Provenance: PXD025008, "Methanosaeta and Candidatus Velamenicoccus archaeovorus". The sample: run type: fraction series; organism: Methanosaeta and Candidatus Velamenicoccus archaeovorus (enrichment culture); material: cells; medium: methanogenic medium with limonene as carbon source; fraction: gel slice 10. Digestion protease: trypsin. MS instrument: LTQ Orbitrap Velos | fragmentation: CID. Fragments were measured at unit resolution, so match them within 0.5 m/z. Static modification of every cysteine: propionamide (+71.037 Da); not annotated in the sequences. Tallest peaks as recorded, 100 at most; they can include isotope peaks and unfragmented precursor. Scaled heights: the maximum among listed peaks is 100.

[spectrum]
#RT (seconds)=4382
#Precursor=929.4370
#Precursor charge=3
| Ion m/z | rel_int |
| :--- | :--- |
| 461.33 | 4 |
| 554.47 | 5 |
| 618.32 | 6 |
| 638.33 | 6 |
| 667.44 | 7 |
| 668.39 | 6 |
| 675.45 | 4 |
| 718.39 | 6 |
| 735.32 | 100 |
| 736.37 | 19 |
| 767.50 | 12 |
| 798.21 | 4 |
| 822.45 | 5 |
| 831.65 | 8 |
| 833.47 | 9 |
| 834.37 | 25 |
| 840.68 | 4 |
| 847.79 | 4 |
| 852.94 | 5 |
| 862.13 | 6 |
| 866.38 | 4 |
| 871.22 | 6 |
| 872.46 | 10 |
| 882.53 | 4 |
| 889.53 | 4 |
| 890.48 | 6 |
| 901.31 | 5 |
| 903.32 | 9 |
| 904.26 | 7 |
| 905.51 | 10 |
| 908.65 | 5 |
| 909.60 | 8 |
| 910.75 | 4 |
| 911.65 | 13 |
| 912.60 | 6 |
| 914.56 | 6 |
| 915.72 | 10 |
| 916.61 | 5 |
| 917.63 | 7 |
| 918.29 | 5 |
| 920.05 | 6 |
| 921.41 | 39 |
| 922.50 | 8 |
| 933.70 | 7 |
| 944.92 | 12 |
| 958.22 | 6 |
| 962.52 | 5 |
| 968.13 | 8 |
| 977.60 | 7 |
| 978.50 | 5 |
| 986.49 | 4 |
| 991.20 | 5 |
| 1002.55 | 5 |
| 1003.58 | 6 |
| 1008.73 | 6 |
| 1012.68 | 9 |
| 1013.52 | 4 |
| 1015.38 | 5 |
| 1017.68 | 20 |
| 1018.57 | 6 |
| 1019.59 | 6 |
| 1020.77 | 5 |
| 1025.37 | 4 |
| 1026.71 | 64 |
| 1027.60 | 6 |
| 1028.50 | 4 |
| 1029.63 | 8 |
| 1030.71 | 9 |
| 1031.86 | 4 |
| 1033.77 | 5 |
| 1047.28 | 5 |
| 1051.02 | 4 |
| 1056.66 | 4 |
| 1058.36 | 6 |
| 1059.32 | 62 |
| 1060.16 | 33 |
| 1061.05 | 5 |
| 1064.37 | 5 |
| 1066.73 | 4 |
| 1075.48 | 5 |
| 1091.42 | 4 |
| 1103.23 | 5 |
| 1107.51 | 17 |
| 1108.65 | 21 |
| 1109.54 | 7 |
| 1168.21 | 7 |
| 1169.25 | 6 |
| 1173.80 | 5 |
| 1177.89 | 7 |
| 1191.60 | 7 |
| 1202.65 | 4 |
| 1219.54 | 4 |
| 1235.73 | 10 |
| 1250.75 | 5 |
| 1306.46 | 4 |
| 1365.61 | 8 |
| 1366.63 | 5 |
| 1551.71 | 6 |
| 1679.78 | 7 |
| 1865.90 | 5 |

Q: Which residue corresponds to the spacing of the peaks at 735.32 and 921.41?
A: The gap comes to 186.09. The residue that fits is tryptophan (W), residue mass 186.08.

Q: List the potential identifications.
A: LGVYNQGTGSSGPFSVQWWPGENYR - almost certain, 99%

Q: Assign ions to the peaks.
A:
y9++ 618.32
y5 638.33
b6 675.45
y6 735.32
y6 isotope 736.37
b16-H2O++ 767.50
b17-H2O++ 831.65
b8 or y13++ 833.47
b9-H2O 872.46
b9 890.48
y7-H2O 903.32
y15++ 905.51
y7 921.41
y7 isotope 922.50
b19-H2O++ 1017.68
b19++ 1026.71
y19++ 1056.66
y8 1107.51
y9 1235.73
b14 1365.61
b14 isotope 1366.63
b16 1551.71
b17 1679.78
b18 1865.90

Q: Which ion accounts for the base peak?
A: At m/z 735.32 the ion is y6, which denotes the last 6 residues (PGENYR), charge 1+.

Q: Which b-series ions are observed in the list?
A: b6, b9, b14, b16, b17, b18 and b19.

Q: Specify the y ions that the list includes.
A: y5, y6, y7, y8, y9, y15 and y19.

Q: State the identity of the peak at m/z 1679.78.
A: Peak at m/z 1679.78, assigned b17: the first 17 residues (LGVYNQGTGSSGPFSVQ), charge 1+.